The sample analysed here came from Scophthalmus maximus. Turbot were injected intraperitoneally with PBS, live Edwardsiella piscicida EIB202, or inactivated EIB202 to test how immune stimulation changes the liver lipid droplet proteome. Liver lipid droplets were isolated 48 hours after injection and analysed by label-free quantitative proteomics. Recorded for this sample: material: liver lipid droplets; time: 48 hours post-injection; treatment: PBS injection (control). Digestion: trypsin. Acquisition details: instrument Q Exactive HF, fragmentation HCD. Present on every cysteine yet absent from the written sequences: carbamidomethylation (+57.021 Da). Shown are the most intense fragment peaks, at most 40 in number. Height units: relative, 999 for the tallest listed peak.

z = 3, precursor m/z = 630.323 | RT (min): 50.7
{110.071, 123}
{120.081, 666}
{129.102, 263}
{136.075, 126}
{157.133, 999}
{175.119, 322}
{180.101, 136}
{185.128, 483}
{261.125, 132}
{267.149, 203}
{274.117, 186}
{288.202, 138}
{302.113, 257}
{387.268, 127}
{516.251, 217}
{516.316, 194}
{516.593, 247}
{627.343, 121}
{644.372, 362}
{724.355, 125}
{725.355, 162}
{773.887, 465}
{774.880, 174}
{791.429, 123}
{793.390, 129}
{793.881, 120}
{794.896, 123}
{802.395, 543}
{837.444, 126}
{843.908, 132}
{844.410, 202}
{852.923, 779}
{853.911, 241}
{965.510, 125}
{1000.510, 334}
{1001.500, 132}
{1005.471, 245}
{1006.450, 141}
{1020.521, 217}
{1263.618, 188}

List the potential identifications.
ALTGPWDKDNFQEVLR 99%

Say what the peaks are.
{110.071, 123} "unknown"
{120.081, 666} "F immonium"
{129.102, 263} "unknown"
{136.075, 126} "unknown"
{157.133, 999} "a2"
{175.119, 322} "y1"
{180.101, 136} "unknown"
{185.128, 483} "b2"
{261.125, 132} "unknown"
{267.149, 203} "unknown"
{274.117, 186} "int WD-CO"
{288.202, 138} "y2"
{302.113, 257} "int WD"
{387.268, 127} "y3"
{516.251, 217} "unknown"
{516.316, 194} "y4"
{516.593, 247} "unknown"
{627.343, 121} "y5-NH3"
{644.372, 362} "y5"
{724.355, 125} "unknown"
{725.355, 162} "y11^2"
{773.887, 465} "y12^2"
{774.880, 174} "unknown"
{791.429, 123} "y6"
{793.390, 129} "y13-H2O^2"
{793.881, 120} "y13-NH3^2"
{794.896, 123} "unknown"
{802.395, 543} "y13^2"
{837.444, 126} "unknown"
{843.908, 132} "y14-H2O^2"
{844.410, 202} "y14-NH3^2"
{852.923, 779} "y14^2"
{853.911, 241} "unknown"
{965.510, 125} "unknown"
{1000.510, 334} "unknown"
{1001.500, 132} "unknown"
{1005.471, 245} "unknown"
{1006.450, 141} "unknown"
{1020.521, 217} "y8"
{1263.618, 188} "y10"